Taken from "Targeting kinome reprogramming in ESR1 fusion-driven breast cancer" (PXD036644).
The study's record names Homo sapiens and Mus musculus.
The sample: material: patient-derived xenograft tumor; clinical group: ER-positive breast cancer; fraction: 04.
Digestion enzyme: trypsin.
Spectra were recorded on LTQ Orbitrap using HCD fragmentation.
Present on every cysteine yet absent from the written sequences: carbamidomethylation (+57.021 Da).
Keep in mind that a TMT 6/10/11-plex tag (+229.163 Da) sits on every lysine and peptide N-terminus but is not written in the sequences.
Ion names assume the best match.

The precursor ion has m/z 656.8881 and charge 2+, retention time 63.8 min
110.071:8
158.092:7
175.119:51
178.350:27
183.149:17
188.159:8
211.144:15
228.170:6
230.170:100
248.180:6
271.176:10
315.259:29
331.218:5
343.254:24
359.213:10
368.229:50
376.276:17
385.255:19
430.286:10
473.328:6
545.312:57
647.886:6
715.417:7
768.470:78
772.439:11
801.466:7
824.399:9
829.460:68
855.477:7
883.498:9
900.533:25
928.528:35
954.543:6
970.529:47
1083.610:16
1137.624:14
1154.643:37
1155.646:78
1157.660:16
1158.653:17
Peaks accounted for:
158.092 y(1)-NH3
175.119 y(1)
183.149 int(PL-CO)
211.144 int(PL)
230.170 intact tag
271.176 y(5)^2+
315.259 a(1)
343.254 b(1)
368.229 y(3)-NH3
385.255 y(3)
430.286 b(2)
545.312 b(3)
647.886 prec-H2O^2+
715.417 b(5)
768.470 y(8)
772.439 b(6)
801.466 a(7)
829.460 b(7)
883.498 y(9)
900.533 a(8)
928.528 b(8)
970.529 y(10)
Suggested sequence: ISDLGGGVPLR
Match probability: 90%
Modified residues: only the fixed ones
Calculated mass: 1311.7713 Da
Mass error: -7.4 ppm
Matched intensity: 70%
Bond coverage: 8 of 10
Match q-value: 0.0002
Observed mass: 1311.762 Da